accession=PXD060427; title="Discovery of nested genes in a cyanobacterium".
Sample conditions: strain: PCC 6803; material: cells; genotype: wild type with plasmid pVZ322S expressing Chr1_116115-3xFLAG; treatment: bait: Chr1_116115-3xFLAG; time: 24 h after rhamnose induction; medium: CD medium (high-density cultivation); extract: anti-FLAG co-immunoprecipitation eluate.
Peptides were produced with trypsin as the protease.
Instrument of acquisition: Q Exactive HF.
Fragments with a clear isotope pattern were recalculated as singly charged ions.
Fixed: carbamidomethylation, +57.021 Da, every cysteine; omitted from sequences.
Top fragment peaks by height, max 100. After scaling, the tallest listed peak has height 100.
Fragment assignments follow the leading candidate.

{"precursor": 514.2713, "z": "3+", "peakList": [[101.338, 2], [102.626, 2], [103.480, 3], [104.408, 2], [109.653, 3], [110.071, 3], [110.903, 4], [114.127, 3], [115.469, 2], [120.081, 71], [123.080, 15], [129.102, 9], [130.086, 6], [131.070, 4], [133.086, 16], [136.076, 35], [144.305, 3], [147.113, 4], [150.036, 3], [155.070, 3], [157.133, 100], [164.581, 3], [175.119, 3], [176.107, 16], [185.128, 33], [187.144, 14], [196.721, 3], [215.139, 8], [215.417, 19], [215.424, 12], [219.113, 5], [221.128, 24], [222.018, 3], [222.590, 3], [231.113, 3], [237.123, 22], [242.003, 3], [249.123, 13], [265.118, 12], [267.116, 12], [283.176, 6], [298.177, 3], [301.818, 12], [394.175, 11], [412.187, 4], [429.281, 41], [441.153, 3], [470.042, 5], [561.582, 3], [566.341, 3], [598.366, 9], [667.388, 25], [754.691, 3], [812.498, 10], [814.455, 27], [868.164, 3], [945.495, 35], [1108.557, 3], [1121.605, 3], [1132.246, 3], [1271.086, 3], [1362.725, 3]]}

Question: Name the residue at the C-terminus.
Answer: Lysine [K].

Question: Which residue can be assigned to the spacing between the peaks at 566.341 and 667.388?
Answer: The residue mass of threonine (T) is 101.048, which matches the gap of 101.047.

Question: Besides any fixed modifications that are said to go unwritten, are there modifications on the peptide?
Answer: None.

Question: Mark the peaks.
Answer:
147.11  y1
429.28  y4
566.34  y5
667.39  y6
814.46  y7
945.50  y8
1108.56  y9
185.13  b2
129.10  y1-H2O
130.09  y1-NH3
157.13  a2
221.13  int FT-CO
231.11  int FT-H2O
237.12  int TY-CO
249.12  int FT
265.12  int TY
283.18  int PGK
394.18  int FTY-H2O
412.19  int FTY
110.07  H immonium
120.08  F immonium
136.08  Y immonium

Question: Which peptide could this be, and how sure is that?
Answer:
1) ALFTYMFTHPGKK - firm